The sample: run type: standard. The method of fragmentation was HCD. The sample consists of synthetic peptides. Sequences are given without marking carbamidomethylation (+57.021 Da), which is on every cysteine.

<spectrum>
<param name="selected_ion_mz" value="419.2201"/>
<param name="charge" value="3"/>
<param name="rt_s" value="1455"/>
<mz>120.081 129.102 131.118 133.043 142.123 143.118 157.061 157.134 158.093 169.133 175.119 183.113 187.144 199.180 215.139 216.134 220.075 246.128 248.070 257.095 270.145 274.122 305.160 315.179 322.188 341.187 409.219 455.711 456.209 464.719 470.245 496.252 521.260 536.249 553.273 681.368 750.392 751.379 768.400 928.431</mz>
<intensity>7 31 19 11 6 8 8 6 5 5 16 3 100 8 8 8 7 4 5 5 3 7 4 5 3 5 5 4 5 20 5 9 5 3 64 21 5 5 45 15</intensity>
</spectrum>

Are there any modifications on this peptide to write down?
Modifications to report: none.

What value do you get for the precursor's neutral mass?
Multiplying (m/z − 1.00728) by 3 gives a neutral mass of 1254.638 Da.

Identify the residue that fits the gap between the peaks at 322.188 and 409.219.
The residue matching the gap of 87.031 is serine (S), residue mass 87.032.

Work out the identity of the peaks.
175.12 = y1 +R, 322.19 = y2 +F, 409.22 = y3 +S, 496.25 = y4 +S, 553.27 = y5 +G, 681.37 = y6 +K, 341.19 = y6++, 768.40 = y7 +S, 928.43 = y8 +C, 464.72 = y8++, 521.26 = y9++ +L, 215.14 = b2 +TL, 158.09 = y1-NH3, 305.16 = y2-NH3, 536.25 = y5-NH3, 750.39 = y7-H2O, 751.38 = y7-NH3, 455.71 = y8-H2O++, 456.21 = y8-NH3++, 470.25 = b4-H2O, 187.14 = a2, 216.13 = internal SK, 220.08 = internal CS-CO, 246.13 = internal LC-CO, 248.07 = internal CS, 274.12 = internal LC, 120.08 = imm(F), 133.04 = imm(C(cam))

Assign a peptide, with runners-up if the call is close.
TLLCSKGSSFR [99%]